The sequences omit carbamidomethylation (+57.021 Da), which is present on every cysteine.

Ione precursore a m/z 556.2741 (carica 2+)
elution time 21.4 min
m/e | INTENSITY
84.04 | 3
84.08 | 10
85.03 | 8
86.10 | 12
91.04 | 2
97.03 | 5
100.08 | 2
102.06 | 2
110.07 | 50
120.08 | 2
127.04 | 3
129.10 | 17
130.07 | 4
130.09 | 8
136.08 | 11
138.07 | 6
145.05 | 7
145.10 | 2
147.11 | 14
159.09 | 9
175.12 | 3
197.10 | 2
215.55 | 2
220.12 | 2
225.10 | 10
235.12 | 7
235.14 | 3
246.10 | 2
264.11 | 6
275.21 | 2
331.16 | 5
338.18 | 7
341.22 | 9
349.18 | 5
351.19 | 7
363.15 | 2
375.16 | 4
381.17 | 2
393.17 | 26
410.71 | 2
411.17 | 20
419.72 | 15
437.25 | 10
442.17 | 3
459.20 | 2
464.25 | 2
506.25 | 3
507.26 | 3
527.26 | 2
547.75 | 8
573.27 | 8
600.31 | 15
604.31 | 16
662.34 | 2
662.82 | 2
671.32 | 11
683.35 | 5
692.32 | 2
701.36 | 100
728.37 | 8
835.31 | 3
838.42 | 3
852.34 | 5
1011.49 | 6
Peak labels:
* 147.11 = y1 +K
* 507.26 = y4 +SCI
* 604.31 = y5 +P
* 701.36 = y6 +P
* 351.19 = y6++
* 838.42 = y7 +H
* 419.72 = y7++
* 411.17 = b3 +WSH
* 692.32 = b6 +PPS
* 852.34 = b7 +C
* 129.10 = y1-H2O
* 130.09 = y1-NH3
* 683.35 = y6-H2O
* 410.71 = y7-H2O++
* 393.17 = b3-H2O
* 547.75 = prec-NH3++
* 197.10 = internal SH-CO
* 225.10 = internal SH
* 235.12 = internal HP
* 442.17 = internal PPSC
* 84.08 = imm(K-NH3)
* 86.10 = imm(L/I)
* 110.07 = imm(H)
* 159.09 = imm(W)
Best hit: WSHPPSCIK
Certainty: 99%
Calculated monoisotopic mass: 1110.5280 Da; Precursor error: +5.0 ppm; Intensity explained: 66%; Order taken from the database: W1-S2

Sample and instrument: Organism: Homo sapiens. Sample details: material: depleted plasma; time: baseline; treatment: none (pre-treatment); clinical group: axial spondyloarthritis, non-responder. For digestion, trypsin was used. Instrument | Q Exactive HF.